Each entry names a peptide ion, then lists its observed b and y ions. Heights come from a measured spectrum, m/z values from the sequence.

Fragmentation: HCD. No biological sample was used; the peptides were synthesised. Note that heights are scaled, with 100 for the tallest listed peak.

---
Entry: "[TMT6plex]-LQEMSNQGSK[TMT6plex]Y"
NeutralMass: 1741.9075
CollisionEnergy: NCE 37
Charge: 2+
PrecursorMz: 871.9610
msms:
  600.355: 100  # b3
  683.393: 82  # y4
  343.254: 79  # b1
  471.313: 70  # b2
  463.251: 64  # y6(2+)
  731.396: 43  # b4
  925.494: 42  # y6
  1060.529: 39  # b7
  626.371: 37  # y3
  818.428: 37  # b5
  932.471: 37  # b6
  539.339: 34  # y2
  1143.567: 33  # y8
  1204.583: 32  # b9
  1012.526: 30  # y7
  811.451: 25  # y5
  1400.668: 22  # y10
  1272.609: 20  # y9
  1117.551: 18  # b8

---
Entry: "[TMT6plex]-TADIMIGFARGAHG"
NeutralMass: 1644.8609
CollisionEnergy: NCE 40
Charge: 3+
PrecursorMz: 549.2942
msms:
  517.282: 100  # b3
  630.366: 54  # b4
  772.385: 46  # y8
  761.406: 24  # b5
  885.469: 15  # y9
  213.098: 12  # y2
  715.363: 7  # y7
  568.295: 6  # y6
  402.255: 5  # b2
  717.392: 5  # b12(2+)
  331.218: 4  # b1
  341.157: 4  # y4
  386.696: 4  # y8(2+)
  653.363: 4  # b10(2+)
  681.874: 4  # b11(2+)
  497.258: 3  # y5
  1016.509: 3  # y10
  284.135: 2  # y3
  358.185: 2  # y7(2+)
  443.238: 2  # y9(2+)
  931.512: 2  # b7

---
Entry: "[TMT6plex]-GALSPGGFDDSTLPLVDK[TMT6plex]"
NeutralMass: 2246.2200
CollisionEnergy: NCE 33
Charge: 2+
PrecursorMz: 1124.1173
msms:
  376.276: 100  # y1
  800.508: 96  # y5
  558.345: 93  # b4
  471.313: 51  # b3
  358.229: 32  # b2
  1146.563: 31  # b10
  1101.672: 30  # y8
  1031.536: 28  # b9
  1334.643: 23  # b12
  491.303: 22  # y2
  913.592: 22  # y6
  1216.699: 22  # y9
  1447.727: 21  # b13
  1689.890: 20  # y14
  845.448: 14  # y14(2+)
  590.371: 11  # y3
  712.419: 7  # b6

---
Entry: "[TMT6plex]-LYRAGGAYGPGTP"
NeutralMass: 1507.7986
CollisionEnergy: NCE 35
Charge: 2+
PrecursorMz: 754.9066
msms:
  646.851: 100  # b11(2+)
  697.375: 78  # b12(2+)
  116.071: 53  # y1
  569.814: 40  # b9(2+)
  1138.621: 37  # b9
  217.118: 19  # y2
  618.340: 19  # b10(2+)
  343.254: 15  # b1
  541.303: 15  # b8(2+)
  1292.695: 14  # b11
  371.193: 12  # y4
  918.536: 12  # b7
  1081.599: 10  # b8
  506.318: 6  # b2
  1003.496: 6  # y11
  1166.559: 6  # y12

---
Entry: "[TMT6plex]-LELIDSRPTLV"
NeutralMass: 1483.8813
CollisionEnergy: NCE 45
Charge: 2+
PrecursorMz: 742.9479
msms:
  472.297: 100  # b2
  672.404: 81  # y6
  585.381: 70  # b3
  813.492: 46  # b5
  343.254: 44  # b1
  231.170: 28  # y2
  429.271: 22  # y4
  698.465: 20  # b4
  900.524: 10  # b6
  787.431: 5  # y7
  1013.599: 5  # y9
  528.816: 4  # b7(2+)
  1142.642: 4  # y10

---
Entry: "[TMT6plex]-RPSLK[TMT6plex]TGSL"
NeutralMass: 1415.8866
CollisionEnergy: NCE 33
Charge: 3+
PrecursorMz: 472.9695
msms:
  219.134: 100  # y2
  132.102: 72  # y1
  193.639: 70  # b1(2+)
  386.271: 48  # b1
  734.461: 37  # y5
  599.887: 33  # b7(2+)
  1031.630: 28  # y8
  520.853: 26  # b5(2+)
  643.403: 26  # b8(2+)
  516.319: 22  # y8(2+)
  377.203: 17  # y4
  342.224: 13  # b4(2+)
  276.155: 11  # y3
  285.682: 11  # b3(2+)
  571.377: 11  # b6(2+)
  424.276: 9  # y6(2+)
  847.545: 9  # y6

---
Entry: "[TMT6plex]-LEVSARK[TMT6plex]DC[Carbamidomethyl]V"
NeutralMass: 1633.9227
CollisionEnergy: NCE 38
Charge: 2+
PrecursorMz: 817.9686
msms:
  679.414: 100  # b8(2+)
  472.297: 27  # b2
  343.254: 17  # b1
  582.324: 16  # y8(2+)
  571.365: 10  # b3
  750.402: 10  # y4
  759.429: 10  # b9(2+)
  658.397: 9  # b4
  1292.683: 9  # y9
  1163.640: 8  # y8
  1064.572: 7  # y7
  621.900: 6  # b7(2+)
  729.434: 4  # b5
  885.536: 4  # b6
  489.274: 2  # y6(2+)
  532.790: 2  # y7(2+)
  906.503: 2  # y5
  977.540: 2  # y6
  646.845: 1  # y9(2+)

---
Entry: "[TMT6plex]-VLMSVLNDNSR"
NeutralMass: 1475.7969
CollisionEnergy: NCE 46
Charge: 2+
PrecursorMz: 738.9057
msms:
  329.239: 100  # b1
  376.194: 81  # y3
  175.119: 66  # y1
  442.323: 63  # b2
  660.395: 63  # b4
  573.363: 50  # b3
  759.464: 17  # b5
  262.151: 16  # y2
  904.448: 9  # y8
  491.221: 8  # y4
  1148.573: 8  # y10
  605.264: 7  # y5
  718.348: 6  # y6
  1035.489: 6  # y9
  817.416: 4  # y7
  872.548: 4  # b6

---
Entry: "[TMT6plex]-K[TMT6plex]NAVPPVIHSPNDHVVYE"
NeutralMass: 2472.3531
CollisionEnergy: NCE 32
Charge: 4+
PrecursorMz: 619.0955
msms:
  655.707: 100  # b14(3+)
  610.021: 89  # b13(3+)
  436.292: 50  # b4(2+)
  582.879: 48  # b7(2+)
  639.421: 44  # b8(2+)
  311.124: 37  # y2
  688.730: 26  # b15(3+)
  871.577: 20  # b4
  501.313: 19  # b10(3+)
  472.303: 18  # b9(3+)
  721.753: 18  # b16(3+)
  751.466: 10  # b10(2+)
  148.060: 9  # y1
  386.758: 9  # b3(2+)
  707.950: 7  # b9(2+)
  1059.474: 6  # y9
  972.442: 5  # y8
  914.528: 4  # b13(2+)
  294.218: 3  # b1(2+)
  571.679: 3  # b12(3+)
  351.239: 2  # b2(2+)
  410.192: 2  # y3
  598.770: 2  # y10(2+)

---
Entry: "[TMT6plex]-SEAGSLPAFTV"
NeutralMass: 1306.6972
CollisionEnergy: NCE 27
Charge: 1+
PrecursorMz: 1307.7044
msms:
  774.419: 100  # b6
  661.335: 25  # b5
  1089.578: 22  # b9
  942.509: 17  # b8
  1190.625: 11  # b10
  534.292: 10  # y5
  517.282: 8  # b3
  446.245: 5  # b2
  574.303: 5  # b4
  647.376: 3  # y6
  871.472: 3  # b7
  317.202: 1  # b1

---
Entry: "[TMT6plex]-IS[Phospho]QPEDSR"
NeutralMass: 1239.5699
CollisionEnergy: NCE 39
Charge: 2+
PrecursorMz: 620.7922
msms:
  262.151: 100  # y2
  175.119: 17  # y1
  343.254: 13  # b1
  603.273: 9  # y5
  377.178: 6  # y3
  731.332: 3  # y6
  979.434: 3  # b6

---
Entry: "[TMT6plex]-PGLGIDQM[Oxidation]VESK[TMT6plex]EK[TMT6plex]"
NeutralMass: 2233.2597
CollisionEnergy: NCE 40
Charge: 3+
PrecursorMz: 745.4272
msms:
  782.461: 100  # b6
  376.276: 56  # y1
  554.350: 55  # b4
  384.244: 40  # b2
  497.328: 38  # b3
  667.434: 33  # b5
  475.308: 32  # y4(2+)
  910.520: 31  # b7
  505.318: 29  # y2
  949.608: 28  # y4
  1078.651: 25  # y5
  431.792: 16  # y3(2+)
  589.363: 16  # y6(2+)
  539.829: 15  # y5(2+)
  1177.719: 15  # y6
  862.576: 11  # y3
  1858.998: 7  # b13
  930.003: 6  # b13(2+)
  1057.555: 4  # b8
  726.910: 3  # y8(2+)
  327.223: 2  # b1
  869.477: 2  # y11(2+)
  865.482: 1  # b12(2+)

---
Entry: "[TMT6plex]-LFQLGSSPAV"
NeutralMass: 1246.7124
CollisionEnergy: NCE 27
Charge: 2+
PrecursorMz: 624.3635
msms:
  286.176: 100  # y3
  962.551: 88  # b7
  875.519: 23  # b6
  618.381: 14  # b3
  788.487: 14  # b5
  731.465: 13  # b4
  373.208: 12  # y4
  343.254: 7  # b1
  1130.641: 5  # b9
  189.123: 3  # y2
  490.323: 2  # b2
  517.262: 2  # y6
  118.086: 1  # y1
  630.346: 1  # y7